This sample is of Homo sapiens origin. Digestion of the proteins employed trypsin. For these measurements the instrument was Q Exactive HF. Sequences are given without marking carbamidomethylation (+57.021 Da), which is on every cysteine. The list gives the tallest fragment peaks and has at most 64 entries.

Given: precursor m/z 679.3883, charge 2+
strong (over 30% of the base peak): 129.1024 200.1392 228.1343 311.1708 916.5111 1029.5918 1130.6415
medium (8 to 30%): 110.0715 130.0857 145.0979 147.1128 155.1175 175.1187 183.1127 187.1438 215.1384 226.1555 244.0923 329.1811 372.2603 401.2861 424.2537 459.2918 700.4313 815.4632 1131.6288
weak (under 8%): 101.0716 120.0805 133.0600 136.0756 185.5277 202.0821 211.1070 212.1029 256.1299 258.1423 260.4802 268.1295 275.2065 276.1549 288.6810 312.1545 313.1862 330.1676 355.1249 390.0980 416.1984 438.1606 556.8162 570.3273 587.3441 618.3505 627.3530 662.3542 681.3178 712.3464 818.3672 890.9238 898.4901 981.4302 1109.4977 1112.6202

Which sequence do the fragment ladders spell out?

Charge 2+ and m/z 679.3883 put the neutral mass of the precursor at 1356.762 Da.

y series, read from the C-terminus, starting from water plus a proton (19.018):
y1 147.1128: +128.0950 = K
y2 275.2065: +128.0937 = K
y3 372.2603: +97.0538 = P
y4 459.2918: +87.0315 = S
y5 587.3441: +128.0523 = Q
y6 700.4313: +113.0872 = L/I
y7 815.4632: +115.0319 = D
y8 916.5111: +101.0479 = T
y9 1029.5918: +113.0807 = L/I
y10 1130.6415: +101.0497 = T
Difference between MH+ and the last y ion: 227.13 = a gap, perhaps A + R, or L/I + N, or Q + V

b series, reading in from the N-terminus, initial value a proton (1.007):
b2 228.1343: +227.1270 = a gap, perhaps A + R, or L/I + N, or Q + V
b3 329.1811: +101.0468 = T

So far the sequence reads <gap 227.1270>TLTDLQSPKK, with masses in place of the unread parts. Mass does not tell L from I, so L stands for either.

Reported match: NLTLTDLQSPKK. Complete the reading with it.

The gap of 227.1270 is NL, calculated 227.127.
Calculated mass 1356.761 Da; observed 1356.762 Da.

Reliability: 0.99
What each peak is: 147.11 (y_1), 275.21 (y_2), 372.26 (y_3), 459.29 (y_4), 587.34 (y_5), 700.43 (y_6), 815.46 (y_7), 916.51 (y_8), 1029.59 (y_9), 1130.64 (y_10), 228.13 (b_2), 329.18 (b_3), 129.10 (y_1-H2O), 130.09 (y_1-NH3), 570.33 (y_5-NH3), 898.49 (y_8-H2O), 1112.62 (y_10-H2O), 556.82 (y_10-H2O^2), 211.11 (b_2-NH3), 311.17 (b_3-H2O), 312.15 (b_3-NH3), 424.25 (b_4-H2O), 200.14 (a_2), 187.14 (int. LT-CO), 215.14 (int. LT), 226.16 (int. PK), 313.19 (int. SPK), 330.17 (int. LTD), 101.07 (immonium Q)